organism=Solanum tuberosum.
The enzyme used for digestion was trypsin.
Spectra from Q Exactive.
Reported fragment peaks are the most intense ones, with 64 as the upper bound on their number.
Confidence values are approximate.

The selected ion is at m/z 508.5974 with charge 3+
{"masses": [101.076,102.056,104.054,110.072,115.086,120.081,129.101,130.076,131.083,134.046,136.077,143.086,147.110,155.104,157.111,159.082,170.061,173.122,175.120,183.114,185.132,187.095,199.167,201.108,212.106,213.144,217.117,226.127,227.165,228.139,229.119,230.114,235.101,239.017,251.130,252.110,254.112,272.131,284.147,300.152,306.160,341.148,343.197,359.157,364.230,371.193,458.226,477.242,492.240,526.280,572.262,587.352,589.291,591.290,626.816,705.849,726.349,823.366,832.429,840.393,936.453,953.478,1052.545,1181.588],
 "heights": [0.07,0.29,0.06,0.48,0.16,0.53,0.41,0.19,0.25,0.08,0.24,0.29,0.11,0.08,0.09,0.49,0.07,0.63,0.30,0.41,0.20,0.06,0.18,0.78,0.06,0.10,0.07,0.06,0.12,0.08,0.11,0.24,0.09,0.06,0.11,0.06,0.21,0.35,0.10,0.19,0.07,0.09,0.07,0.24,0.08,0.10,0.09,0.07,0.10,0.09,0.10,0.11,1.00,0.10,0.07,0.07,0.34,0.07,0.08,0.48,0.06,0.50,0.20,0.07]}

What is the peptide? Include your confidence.
1. ISAAEVLNHPWMR (confident)

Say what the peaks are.
mz,ion
102.056,Imm-E
104.054,Imm-M
110.072,Imm-H
175.120,y1
183.114,b2-H2O
230.114,SAA internal
306.160,y2
343.197,b4
359.157,SAAE internal
371.193,AAEV internal
477.242,y7^2
492.240,y3
572.262,y4-NH3
589.291,y4
626.816,y10^2
705.849,y12^2
726.349,y5
823.366,y6-NH3
840.393,y6
936.453,y7-NH3
953.478,y7
1052.545,y8
1181.588,y9